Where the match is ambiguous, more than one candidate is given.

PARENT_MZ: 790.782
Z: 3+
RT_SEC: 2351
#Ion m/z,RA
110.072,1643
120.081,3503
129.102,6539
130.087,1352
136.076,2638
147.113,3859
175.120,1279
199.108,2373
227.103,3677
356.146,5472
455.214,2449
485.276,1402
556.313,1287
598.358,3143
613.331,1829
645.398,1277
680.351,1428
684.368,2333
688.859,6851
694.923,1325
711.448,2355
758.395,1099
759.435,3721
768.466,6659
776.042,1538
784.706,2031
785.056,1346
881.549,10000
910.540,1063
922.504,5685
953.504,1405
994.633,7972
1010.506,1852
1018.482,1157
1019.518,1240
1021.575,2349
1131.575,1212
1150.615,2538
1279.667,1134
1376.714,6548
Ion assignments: 129.102: y1-H2O; 130.087: y1-NH3; 136.076: immonium Y; 147.113: y1; 199.108: PE-CO internal; 227.103: PE internal; 356.146: PEE internal; 455.214: PEEV internal; 598.358: b6; 645.398: y6; 680.351: y12-NH3++; 688.859: y12++; 759.435: y7; 768.466: b8; 881.549: b9; 922.504: y8; 994.633: b10; 1021.575: y9; 1150.615: y10; 1279.667: y11; 1376.714: y12
Likeliest peptide: GLLKEGGLIIPEEVYNSAQLVK (long shot, 30%); or GLLKEGGIIIPEEVYNSAQIVK (long shot, 30%); or GLLKEGGIIIPEEVYNSAQLVK (long shot, 30%)
The sequence fits with Ile and with Leu.

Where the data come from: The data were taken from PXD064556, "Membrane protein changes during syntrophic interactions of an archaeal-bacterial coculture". Species listed for the study: Nitratidesulfovibrio vulgaris str. Hildenborough and Methanococcus maripaludis S2. Experimental condition: treatment: monoculture; material: whole cells; medium: CCMA medium, anaerobic, 37 °C; time: stationary phase. Protease for the digest: trypsin. Acquisition: HCD on Orbitrap Exploris 480.